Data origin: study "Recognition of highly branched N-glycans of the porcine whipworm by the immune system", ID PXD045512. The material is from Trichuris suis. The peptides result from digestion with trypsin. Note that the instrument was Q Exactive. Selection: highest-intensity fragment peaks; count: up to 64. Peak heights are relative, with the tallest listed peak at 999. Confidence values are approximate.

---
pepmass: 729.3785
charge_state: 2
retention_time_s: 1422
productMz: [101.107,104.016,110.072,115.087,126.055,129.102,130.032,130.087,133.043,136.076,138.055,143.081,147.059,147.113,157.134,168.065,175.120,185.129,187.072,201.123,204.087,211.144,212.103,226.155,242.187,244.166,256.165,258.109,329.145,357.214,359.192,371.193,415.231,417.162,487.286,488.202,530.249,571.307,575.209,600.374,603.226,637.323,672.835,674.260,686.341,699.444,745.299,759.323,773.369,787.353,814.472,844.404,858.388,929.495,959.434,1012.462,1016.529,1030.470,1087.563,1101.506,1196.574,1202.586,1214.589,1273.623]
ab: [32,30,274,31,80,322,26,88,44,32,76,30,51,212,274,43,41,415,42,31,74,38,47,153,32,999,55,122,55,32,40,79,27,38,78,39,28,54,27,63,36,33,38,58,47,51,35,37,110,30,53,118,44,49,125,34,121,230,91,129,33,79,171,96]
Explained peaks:
mz,ion
147.113,y1
244.166,y2
359.192,y3
487.286,y4
600.374,y5
699.444,y6
814.472,y7
929.495,y8
1016.529,y9
1087.563,y10
1202.586,y11
1273.623,y12
637.323,y12^2
672.835,y13^2
185.129,b2
256.165,b3
371.193,b4
759.323,b8
858.388,b9
1214.589,b12
129.102,y1-H2O
130.087,y1-NH3
226.155,y2-H2O
1196.574,b12-H2O
157.134,a2
115.087,int. AA-CO
143.081,int. AA
187.072,int. AD
242.187,int. IK
258.109,int. AAD
329.145,int. AADA
357.214,int. IKD
417.162,int. SDDV
101.107,K immonium
Likeliest peptide: IAADASDDVIKDPK (high)
PTMs: none
Elemental formula: C62H104N16O24
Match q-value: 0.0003
Protein match: Mesencephalic astrocyte-derived neurotrophic factor homolog (M514_24600, A0A085N177)
Protein's organism: Trichuris suis